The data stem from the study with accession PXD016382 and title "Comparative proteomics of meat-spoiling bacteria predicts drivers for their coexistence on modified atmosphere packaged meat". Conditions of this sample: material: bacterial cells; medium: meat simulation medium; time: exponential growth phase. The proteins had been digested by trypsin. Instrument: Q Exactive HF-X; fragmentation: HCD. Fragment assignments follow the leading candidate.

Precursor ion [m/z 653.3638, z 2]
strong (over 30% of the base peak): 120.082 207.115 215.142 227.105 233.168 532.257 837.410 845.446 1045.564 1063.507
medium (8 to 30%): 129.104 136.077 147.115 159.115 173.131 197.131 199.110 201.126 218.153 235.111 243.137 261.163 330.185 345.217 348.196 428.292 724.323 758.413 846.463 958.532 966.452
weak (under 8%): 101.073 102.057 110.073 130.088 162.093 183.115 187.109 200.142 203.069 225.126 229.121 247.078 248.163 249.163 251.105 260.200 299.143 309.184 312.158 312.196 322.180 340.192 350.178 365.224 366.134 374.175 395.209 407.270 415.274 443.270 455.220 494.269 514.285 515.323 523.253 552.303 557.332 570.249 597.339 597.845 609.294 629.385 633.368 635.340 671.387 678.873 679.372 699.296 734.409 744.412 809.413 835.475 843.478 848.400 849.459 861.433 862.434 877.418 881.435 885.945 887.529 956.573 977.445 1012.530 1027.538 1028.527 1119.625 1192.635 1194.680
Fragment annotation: 147.115: y1, 218.153: y2, 428.292: y4, 557.332: y5, 671.387: y6, 758.413: y7, 845.446: y8, 958.532: y9, 1045.564: y10, 1192.635: y11, 261.163: b2, 348.196: b3, 129.104: y1-H2O, 130.088: y1-NH3, 200.142: y2-H2O, 201.126: y2-NH3, 514.285: y10-H2O++, 330.185: b3-H2O, 443.270: b4-H2O, 233.168: a2, 102.057: E immonium, 120.082: F immonium
Sequence: LFSLSSNEPLAK
Confidence in the match: near certain
Mods: none
Chemical formula: C59H96N14O19
Calculated mass: 1304.6976 Da
Explained intensity: 35%
Backbone bonds with an ion: 10 of 11
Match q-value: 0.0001
Order not fixed by the main ion series: P9-L10
Likely interfering peptide: ELPEIDDEFAK/2 at m/z 653.32, with 243.137: b2, 340.192: b3, 365.224: y3, 494.269: y4, 609.294: y5, 724.323: y6, 837.410: y7, 966.452: y8, 1063.507: y9